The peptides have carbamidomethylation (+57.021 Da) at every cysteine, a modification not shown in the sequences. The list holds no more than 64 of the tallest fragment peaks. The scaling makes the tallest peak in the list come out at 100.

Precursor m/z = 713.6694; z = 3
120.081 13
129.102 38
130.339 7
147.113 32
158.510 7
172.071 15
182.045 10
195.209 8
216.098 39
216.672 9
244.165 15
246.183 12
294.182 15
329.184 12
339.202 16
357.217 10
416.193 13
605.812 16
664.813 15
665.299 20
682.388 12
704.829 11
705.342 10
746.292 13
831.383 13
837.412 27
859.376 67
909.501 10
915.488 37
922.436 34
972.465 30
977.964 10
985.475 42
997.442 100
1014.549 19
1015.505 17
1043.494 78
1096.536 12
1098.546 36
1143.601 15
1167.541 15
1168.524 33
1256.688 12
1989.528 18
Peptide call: GQCDRELIAVCNDNSLFK 0.90
Elemental formula: C88H143N27O31S2
Intensity explained: 46%
Cleavages seen: 8 of 17
Order not shown by the fragments: G1-E6, N12-L16
Interpreted peaks:
120.081 13 imm(F)
129.102 38 y1-18
130.339 7 ?
147.113 32 y1
158.510 7 ?
172.071 15 ?
182.045 10 ?
195.209 8 ?
216.098 39 ?
216.672 9 ?
244.165 15 ?
246.183 12 ?
294.182 15 y2
329.184 12 ?
339.202 16 ?
357.217 10 ?
416.193 13 ?
605.812 16 ?
664.813 15 ?
665.299 20 ?
682.388 12 ?
704.829 11 ?
705.342 10 ?
746.292 13 b6
831.383 13 a7
837.412 27 y7
859.376 67 b7
909.501 10 ?
915.488 37 ?
922.436 34 ?
972.465 30 b8
977.964 10 ?
985.475 42 ?
997.442 100 y8
1014.549 19 ?
1015.505 17 a9
1043.494 78 b9
1096.536 12 ?
1098.546 36 ?
1143.601 15 ?
1167.541 15 y10
1168.524 33 ?
1256.688 12 ?
1989.528 18 ?

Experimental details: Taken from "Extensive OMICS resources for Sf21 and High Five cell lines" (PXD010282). Species listed for the study: Spodoptera frugiperda and Trichoplusia ni. Experimental condition: strain: High Five; material: cells; extract: tryptic peptides, high pH reversed-phase prefractionated; method: MaxQuant Andromeda peak list, HCD FTMS. The proteins were cleaved with trypsin. Note that fragments of known charge are reported as if singly charged.